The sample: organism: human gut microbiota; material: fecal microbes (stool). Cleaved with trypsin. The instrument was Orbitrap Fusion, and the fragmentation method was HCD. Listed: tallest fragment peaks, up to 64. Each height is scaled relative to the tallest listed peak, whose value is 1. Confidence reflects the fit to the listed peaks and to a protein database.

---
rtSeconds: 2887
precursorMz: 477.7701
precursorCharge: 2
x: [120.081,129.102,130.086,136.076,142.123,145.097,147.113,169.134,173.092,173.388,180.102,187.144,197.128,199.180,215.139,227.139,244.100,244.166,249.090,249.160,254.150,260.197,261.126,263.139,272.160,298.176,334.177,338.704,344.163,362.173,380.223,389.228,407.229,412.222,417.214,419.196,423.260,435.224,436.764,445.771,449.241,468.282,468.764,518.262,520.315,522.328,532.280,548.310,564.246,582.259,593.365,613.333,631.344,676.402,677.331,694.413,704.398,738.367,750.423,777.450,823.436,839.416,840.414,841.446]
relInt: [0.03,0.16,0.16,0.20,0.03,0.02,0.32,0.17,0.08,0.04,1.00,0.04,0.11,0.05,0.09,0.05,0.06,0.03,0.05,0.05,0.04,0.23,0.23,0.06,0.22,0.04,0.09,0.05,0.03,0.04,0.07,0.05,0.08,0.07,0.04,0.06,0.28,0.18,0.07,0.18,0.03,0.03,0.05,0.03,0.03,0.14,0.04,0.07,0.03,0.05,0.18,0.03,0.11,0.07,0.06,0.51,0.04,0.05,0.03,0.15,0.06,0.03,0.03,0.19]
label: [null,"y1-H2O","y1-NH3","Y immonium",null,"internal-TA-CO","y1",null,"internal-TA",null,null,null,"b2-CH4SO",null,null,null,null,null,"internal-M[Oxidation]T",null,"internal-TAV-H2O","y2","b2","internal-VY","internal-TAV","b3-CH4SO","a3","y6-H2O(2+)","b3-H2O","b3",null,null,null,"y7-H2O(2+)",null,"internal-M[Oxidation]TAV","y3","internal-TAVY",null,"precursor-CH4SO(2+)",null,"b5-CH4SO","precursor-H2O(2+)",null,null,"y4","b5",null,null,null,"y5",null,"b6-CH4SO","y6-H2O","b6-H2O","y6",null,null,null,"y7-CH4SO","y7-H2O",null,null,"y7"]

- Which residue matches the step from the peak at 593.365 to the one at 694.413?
  With a residue mass of 101.048, threonine (T) matches the gap of 101.048.

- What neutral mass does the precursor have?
  953.526 Da, from (m/z − 1.00728) × 2.

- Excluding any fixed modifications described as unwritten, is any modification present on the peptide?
  Reportable modification: yes; oxidation on M2.

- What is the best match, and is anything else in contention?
  1. LM[Oxidation]TAVYIK [confident]

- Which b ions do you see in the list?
  b2, b3 and b5.

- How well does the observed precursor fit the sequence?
  Referenced to the computed m/z of 477.7701, the error is +0.1 ppm.

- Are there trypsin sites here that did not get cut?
  Missed sites: 0.